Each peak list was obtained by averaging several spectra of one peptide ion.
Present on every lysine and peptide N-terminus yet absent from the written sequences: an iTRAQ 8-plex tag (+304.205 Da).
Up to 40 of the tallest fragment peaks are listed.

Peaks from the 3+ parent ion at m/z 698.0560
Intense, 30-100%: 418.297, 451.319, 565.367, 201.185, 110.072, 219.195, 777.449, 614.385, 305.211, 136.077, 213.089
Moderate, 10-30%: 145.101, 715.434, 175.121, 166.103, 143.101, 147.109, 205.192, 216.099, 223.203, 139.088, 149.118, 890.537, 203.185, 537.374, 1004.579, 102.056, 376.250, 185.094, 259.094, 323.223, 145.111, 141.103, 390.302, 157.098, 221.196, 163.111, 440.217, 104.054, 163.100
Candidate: IFPDLNTGNTTYK
How sure: 99%
Formula: C81[13C]14H150N22[15N]2O28 | Theoretical neutral mass: 2091.1462 Da | Taxon: Escherichia coli | Order taken from the database: P3-D4, T7-T10
Assigned peaks:
  136.08 Imm-Y
  185.09 int PD-CO
  213.09 int PD
  216.10 int NT
  305.21 intact tag
  390.30 a1
  418.30 b1
  440.22 int PDLN
  451.32 y1
  537.37 a2
  565.37 b2
  614.39 y2
  715.43 y3
  777.45 b4
  890.54 b5
  1004.58 b6

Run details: The origin of the sample is Escherichia coli. Dissociation method: HCD.